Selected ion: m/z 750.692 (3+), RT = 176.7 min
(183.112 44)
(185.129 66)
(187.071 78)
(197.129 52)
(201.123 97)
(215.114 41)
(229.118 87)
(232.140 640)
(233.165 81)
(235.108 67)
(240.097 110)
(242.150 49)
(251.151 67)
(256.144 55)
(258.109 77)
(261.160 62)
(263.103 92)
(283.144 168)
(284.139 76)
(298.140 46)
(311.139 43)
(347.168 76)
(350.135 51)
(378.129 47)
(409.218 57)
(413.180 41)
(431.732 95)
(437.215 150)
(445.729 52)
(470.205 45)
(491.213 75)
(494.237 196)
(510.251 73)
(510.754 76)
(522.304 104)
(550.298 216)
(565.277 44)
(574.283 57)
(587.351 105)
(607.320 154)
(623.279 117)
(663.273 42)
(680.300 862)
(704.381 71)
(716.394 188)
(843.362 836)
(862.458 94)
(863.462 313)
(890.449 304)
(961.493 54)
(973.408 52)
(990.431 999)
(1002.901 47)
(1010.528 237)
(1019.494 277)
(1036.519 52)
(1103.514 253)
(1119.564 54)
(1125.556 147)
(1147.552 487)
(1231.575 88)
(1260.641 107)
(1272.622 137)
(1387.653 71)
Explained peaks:
* 232.14 = y2
* 347.17 = y3
* 494.24 = y4
* 623.28 = y5
* 680.30 = y6
* 843.36 = y7
* 990.43 = y8
* 1103.51 = y9
* 1231.58 = y10
* 187.07 = b2
* 437.22 = b4
* 550.30 = b5
* 607.32 = b6
* 890.45 = b8
* 445.73 = b8^2+
* 1019.49 = b9
* 510.25 = b9^2+
* 1147.55 = b10
* 574.28 = b10^2+
* 1260.64 = b11
* 215.11 = y2-NH3
* 663.27 = y6-NH3
* 413.18 = y7-H2O^2+
* 973.41 = y8-NH3
* 565.28 = b10-H2O^2+
* 409.22 = a4
* 522.30 = a5
* 862.46 = a8
* 1119.56 = a10
* 233.17 = internal IF-CO
* 235.11 = internal FD-CO
* 240.10 = internal EQ-H2O
* 242.15 = internal QI
* 251.15 = internal LH
* 256.14 = internal PW-CO
* 258.11 = internal EQ
* 261.16 = internal IF
* 263.10 = internal FD
* 283.14 = internal FY-CO
* 284.14 = internal PW
* 311.14 = internal FY
* 350.14 = internal YGE
* 470.21 = internal GPWE
* 510.75 = b9^2+ iso1
Ranked matches:
1. GELHLGPWEQIFYGEFDGR | high, 99%
Mods: none | Cleavages seen: 14 of 18 | Organism: Chlorobaculum tepidum | Precursor neutral mass: 2249.054 Da
Likely co-fragmented peptide: LDFDFFELEVAR (2+, m/z 750.87): b2 229.12, b4 491.21, y5 587.35, y6 716.39, y7 863.46, y8 1010.53, y9 1125.56, y10 1272.62, y11 1387.65

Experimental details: The sample material stems from Chlorobaculum tepidum TLS. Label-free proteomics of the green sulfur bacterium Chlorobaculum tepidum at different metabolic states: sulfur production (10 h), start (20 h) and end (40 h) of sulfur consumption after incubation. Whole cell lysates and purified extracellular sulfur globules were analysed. The sample: material: whole cell lysate; time: 40 hours post incubation. Protein digestion was performed with trypsin. Fragmentation = HCD.